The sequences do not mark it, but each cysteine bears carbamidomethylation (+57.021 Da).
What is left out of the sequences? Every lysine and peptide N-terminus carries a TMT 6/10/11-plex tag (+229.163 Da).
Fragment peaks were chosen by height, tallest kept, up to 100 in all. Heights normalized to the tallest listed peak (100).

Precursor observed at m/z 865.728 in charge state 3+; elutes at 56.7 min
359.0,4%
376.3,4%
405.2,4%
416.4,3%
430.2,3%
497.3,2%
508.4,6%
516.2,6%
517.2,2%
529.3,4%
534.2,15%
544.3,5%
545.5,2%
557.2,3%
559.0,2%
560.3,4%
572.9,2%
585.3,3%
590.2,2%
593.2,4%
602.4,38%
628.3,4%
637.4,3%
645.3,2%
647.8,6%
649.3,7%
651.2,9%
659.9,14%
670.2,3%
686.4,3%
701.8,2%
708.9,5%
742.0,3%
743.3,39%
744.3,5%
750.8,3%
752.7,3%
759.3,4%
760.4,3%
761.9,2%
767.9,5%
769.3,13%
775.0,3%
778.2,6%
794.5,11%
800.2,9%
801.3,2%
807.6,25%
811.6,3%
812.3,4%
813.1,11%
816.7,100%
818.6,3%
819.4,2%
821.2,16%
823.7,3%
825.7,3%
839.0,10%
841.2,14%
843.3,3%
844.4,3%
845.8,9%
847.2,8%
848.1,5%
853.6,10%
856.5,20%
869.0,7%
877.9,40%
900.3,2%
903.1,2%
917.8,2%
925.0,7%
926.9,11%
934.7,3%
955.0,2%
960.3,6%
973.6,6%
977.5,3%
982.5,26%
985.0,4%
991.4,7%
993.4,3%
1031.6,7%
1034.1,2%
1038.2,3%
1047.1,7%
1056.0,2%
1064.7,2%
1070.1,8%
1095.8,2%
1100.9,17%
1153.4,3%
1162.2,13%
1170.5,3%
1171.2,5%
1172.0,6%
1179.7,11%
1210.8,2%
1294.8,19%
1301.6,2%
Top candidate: EAVVDLHADDSRIS[Phospho]EDETER, 90%; alternatively EAVVDLHADDS[Phospho]RISEDETER, 5%
The peaks do not settle the modification site.
Elemental formula: C100[13C]4H169N29[15N]O45P | Calculated monoisotopic mass: 2594.1700 Da | Matched intensity: 38% | Bonds covered: 11 of 19 | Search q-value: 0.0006 | From protein: Apoptotic chromatin condensation inducer in the nucleus (ACIN1, Q9UKV3) | Protein positions: 885-904 | Protein's organism: Homo sapiens | Order not shown by the fragments: E1-A2, V4-D5, H7-A8, S11-R12, I13-E15, T18-R20
Matched peaks for the first candidate:
405.2 → y3+
534.2 → y4+
649.3 → y5+
1301.6 → y10+
926.9 → y15++
430.2 → b2+
529.3 → b3+
743.3 → b5+
856.5 → b6+
1064.7 → b8+
1179.7 → b9+
1294.8 → b10+
769.3 → b12++
602.4 → y10-H3PO4++
659.9 → y11-H3PO4++
877.9 → y15-H3PO4++
925.0 → b15-H3PO4++
982.5 → b16-H3PO4++
1047.1 → b17-H3PO4++
1162.2 → b19-H3PO4++
744.3 → b5+ M+1

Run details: Sample from Homo sapiens. Sample details: strain: HEK293T; material: cells; extract: phosphopeptide enrichment (Fe-NTA); fraction: 1. For digestion, trypsin was used. The measurements used Orbitrap Fusion Lumos as the mass spectrometer and CID for fragmentation. Expect fragment mass errors of up to 0.5 m/z.